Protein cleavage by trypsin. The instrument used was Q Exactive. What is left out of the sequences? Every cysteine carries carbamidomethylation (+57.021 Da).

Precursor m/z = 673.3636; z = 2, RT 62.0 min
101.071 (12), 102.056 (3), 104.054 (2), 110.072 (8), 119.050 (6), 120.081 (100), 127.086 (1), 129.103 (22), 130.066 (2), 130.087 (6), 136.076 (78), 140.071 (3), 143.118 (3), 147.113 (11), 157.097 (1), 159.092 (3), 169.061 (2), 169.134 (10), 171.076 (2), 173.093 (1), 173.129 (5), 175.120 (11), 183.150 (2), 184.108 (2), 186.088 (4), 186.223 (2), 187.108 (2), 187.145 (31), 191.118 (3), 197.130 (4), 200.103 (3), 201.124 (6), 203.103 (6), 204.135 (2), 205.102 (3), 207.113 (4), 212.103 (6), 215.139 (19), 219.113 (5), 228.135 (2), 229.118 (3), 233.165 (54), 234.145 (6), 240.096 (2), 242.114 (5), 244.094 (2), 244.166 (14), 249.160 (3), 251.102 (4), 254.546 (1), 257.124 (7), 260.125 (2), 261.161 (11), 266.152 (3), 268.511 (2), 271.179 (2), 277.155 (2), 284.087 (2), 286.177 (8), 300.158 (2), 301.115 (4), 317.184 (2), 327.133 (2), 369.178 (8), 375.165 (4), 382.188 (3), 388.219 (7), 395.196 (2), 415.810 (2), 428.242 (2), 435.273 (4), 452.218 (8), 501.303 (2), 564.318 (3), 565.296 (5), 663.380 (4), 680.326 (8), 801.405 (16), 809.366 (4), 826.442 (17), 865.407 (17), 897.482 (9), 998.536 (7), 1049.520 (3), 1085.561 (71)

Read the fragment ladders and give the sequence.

With a charge of 2+, the precursor at m/z 673.3636 amounts to 1344.713 Da as a neutral molecule.

y ladder from the C-terminus, baseline water + proton = 19.018:
y1 175.120: +156.102 = R
y3 435.273: +260.153 = a gap (could be F + L/I, in either order)
y4 564.318: +129.045 = E
y5 663.380: +99.062 = V
y6 826.442: +163.062 = Y
y7 897.482: +71.040 = A
y8 998.536: +101.054 = T
y9 1085.561: +87.025 = S
MH+ minus the last y ion: 260.16 = a gap (could be F + L/I, in either order)

So far the sequence reads <260.16>STAYVE<260.153>R, with masses in place of the unread parts.

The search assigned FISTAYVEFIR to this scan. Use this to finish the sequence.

- FI: calculated 260.152, observed 260.16
- FI: calculated 260.152, observed 260.153
The whole peptide comes to 1344.708 Da, against 1344.713 measured.

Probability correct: 0.99
Peak annotations: y1+ (175.120), y3+ (435.273), y4+ (564.318), y5+ (663.380), y6+ (826.442), y7+ (897.482), y8+ (998.536), y9+ (1085.561), b2+ (261.161), y2-NH3+ (271.179), a2+ (233.165), internal TA (173.093), internal IS-CO (173.129), internal IS (201.124), internal VE (229.118), internal STA-H2O (242.114), internal STA (260.125), Imm-E (102.056), Imm-F (120.081), Imm-Y (136.076)